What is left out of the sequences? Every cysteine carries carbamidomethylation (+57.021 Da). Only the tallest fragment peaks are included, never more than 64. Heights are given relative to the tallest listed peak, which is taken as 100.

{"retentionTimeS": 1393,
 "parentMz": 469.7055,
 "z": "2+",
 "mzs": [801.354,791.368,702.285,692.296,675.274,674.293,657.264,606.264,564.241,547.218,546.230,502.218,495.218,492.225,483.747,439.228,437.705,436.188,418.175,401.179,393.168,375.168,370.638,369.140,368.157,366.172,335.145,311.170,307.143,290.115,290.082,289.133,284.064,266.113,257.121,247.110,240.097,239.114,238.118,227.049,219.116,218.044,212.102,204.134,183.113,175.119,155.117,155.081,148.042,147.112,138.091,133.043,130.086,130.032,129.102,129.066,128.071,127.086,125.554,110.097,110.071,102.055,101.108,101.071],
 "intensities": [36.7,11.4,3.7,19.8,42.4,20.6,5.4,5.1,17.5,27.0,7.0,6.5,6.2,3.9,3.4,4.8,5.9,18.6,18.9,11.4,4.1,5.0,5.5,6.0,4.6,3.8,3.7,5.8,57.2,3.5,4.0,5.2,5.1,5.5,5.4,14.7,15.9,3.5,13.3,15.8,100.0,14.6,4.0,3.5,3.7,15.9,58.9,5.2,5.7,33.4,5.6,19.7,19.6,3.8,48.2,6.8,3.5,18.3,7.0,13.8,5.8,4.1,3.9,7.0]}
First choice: M[Oxidation]VQQECK (almost certain, 99%)
Modifications: oxidation on M1
Molecular formula: C36H63N11O14S2
Mass error: -3.5 ppm
Matched intensity: 61%
Protein's organism: Homo sapiens
Precursor neutral mass: 937.396 Da
Order not fixed by the main ion series: none
Ions assigned: 219.116 (a2) | 307.143 (y2) | 129.102 (y1-H2O) | 675.274 (y5-NH3) | 147.112 (y1) | 547.218 (y4-NH3) | 674.293 (y5-H2O) | 692.296 (y5) | 133.043 (imm. C(cam)) | 130.086 (y1-NH3) | 418.175 (y3-H2O) | 436.188 (y3) | 564.241 (y4) | 247.110 (b2) | 791.368 (y6) | 546.230 (y4-H2O) | 101.071 (imm. Q) | 437.705 (prec-CH4SO 2+) | 311.170 (b3-CH4SO) | 257.121 (int. QQ) | 289.133 (y2-H2O) | 375.168 (b3) | 439.228 (b4-CH4SO) | 102.055 (imm. E) | 101.108 (imm. K) | 183.113 (b2-CH4SO) | 290.115 (y2-NH3)

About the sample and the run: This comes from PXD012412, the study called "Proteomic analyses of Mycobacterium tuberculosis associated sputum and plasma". The study's record names Mycobacterium tuberculosis and Homo sapiens. Proteomic survey of sputum and blood plasma from people with active tuberculosis, latent tuberculosis and healthy individuals, aiming to find biomarkers that distinguish infection outcomes. Proteins digested by filter-aided sample preparation (FASP) with trypsin; shotgun LC-MS/MS on an Ultimate 3000 nano-LC coupled to a Q Exactive mass spectrometer, data-dependent acquisition. Conditions of this sample: material: blood plasma; extract: FASP tryptic digest. Protease for the digest: trypsin. Fragmentation by HCD; spectra measured on Q Exactive.